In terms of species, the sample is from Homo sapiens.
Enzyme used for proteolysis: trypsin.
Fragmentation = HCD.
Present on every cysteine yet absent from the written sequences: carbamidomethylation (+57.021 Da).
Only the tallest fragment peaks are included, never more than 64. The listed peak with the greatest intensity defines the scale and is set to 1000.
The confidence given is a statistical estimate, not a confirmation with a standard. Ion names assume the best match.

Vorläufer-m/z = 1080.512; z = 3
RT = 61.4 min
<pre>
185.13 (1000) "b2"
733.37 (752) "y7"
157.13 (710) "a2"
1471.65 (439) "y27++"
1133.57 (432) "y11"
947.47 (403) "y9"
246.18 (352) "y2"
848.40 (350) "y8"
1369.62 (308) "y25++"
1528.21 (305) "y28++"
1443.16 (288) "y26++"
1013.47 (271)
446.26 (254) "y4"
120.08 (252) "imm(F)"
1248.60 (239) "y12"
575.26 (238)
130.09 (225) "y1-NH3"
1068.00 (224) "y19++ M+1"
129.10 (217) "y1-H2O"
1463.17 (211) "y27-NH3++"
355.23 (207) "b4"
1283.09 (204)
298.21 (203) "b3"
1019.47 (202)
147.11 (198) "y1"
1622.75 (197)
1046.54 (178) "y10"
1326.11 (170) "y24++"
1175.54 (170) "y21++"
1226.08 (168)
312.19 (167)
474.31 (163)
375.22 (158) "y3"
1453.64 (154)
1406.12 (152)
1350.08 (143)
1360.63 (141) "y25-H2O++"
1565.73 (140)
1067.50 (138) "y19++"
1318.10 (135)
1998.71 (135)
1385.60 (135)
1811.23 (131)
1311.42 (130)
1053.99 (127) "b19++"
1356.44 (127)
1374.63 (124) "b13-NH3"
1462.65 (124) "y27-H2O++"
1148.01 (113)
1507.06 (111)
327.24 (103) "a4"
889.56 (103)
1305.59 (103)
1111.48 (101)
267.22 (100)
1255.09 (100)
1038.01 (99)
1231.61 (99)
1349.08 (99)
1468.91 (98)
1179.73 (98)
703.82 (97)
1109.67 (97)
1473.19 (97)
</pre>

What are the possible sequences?
ALLGFSSDVTDREDDKNQDSVVN(deam)GTEAEVK (confident)

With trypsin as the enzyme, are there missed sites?
2, located after R12 and K16.